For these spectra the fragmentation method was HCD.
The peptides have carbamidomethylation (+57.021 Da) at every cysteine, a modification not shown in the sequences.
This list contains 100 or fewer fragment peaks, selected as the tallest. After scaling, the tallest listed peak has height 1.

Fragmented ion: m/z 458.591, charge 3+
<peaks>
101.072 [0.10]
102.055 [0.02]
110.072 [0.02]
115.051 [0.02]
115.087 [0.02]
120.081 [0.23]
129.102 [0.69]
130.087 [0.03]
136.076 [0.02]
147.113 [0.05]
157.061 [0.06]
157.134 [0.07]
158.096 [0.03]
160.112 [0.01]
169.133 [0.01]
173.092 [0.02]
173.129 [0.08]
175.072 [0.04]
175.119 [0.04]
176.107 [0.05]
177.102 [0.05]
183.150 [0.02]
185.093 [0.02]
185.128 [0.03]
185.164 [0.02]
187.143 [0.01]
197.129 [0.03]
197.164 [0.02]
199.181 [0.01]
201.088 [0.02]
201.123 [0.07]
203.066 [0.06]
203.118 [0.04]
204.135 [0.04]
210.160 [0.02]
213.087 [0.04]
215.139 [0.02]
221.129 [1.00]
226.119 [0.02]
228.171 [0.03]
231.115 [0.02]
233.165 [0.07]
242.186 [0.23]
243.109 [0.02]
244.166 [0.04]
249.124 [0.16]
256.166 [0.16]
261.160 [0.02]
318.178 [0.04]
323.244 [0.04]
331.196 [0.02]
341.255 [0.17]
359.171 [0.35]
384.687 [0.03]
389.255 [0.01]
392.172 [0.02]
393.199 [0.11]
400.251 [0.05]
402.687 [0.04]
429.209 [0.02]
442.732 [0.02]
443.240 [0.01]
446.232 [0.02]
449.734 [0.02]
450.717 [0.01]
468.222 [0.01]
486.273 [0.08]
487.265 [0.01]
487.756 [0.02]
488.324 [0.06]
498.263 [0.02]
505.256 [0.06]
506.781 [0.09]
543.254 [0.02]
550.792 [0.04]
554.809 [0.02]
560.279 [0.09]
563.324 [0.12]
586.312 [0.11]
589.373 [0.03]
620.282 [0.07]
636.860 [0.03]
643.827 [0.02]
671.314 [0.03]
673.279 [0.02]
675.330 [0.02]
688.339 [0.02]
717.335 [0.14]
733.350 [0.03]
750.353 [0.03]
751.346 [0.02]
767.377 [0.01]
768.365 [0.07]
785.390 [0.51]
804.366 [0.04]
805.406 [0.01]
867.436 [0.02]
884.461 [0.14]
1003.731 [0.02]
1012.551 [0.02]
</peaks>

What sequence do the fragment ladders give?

For the precursor at m/z 458.591 in charge state 3+, the neutral mass is 1372.751 Da.

y ladder as read from the C-terminus, with water plus a proton (19.018) as the base:
y1 147.113: +128.095 = K
y2 204.135: +57.022 = G
y3 318.178: +114.043 = N
y4 446.232: +128.054 = Q
y5 560.279: +114.047 = N
y6 688.339: +128.060 = Q
y7 785.390: +97.051 = P
y8 884.461: +99.071 = V
y9 1012.551: +128.090 = K
Delta mass, final y ion to intact peptide (MH+): 361.21 = residues left unassigned

The b series is read from the N-terminus and starts from a proton (1.007):
b2 249.124: +248.117 = a gap (could be F + T, in either order)
b? 589.373: +340.249 = residues left unassigned

The complement of y 1012.551 lies 113.09 from b 249.124: L/I

Result: [gap 248.117]LKVPQNQNGK, incomplete where a mass is shown. L stands for leucine or isoleucine, which have the same mass.

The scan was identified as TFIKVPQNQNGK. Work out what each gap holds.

TF weighs 248.116, for the gap of 248.117.
Calculated mass 1372.746 Da; observed 1372.751 Da.

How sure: 99%
Ions assigned: 147.113 (y1); 204.135 (y2); 318.178 (y3); 446.232 (y4); 560.279 (y5); 688.339 (y6); 785.390 (y7); 393.199 (y7^2); 884.461 (y8); 442.732 (y8^2); 1012.551 (y9); 506.781 (y9^2); 563.324 (y10^2); 636.860 (y11^2); 249.124 (b2); 589.373 (b5); 129.102 (y1-H2O); 130.087 (y1-NH3); 429.209 (y4-NH3); 543.254 (y5-NH3); 671.314 (y6-NH3); 768.365 (y7-NH3); 384.687 (y7-NH3^2); 867.436 (y8-NH3); 498.263 (y9-NH3^2); 554.809 (y10-NH3^2); 231.115 (b2-H2O); 221.129 (a2); 169.133 (int VP-CO); 197.129 (int VP); 226.119 (int PQ); 228.171 (int KV); 233.165 (int FI-CO); 242.186 (int IK); 243.109 (int QN); 261.160 (int FI); 341.255 (int IKV); 389.255 (int FIK); 468.222 (int PQNQ); 488.324 (int FIKV); 101.072 (Q immonium); 120.081 (F immonium)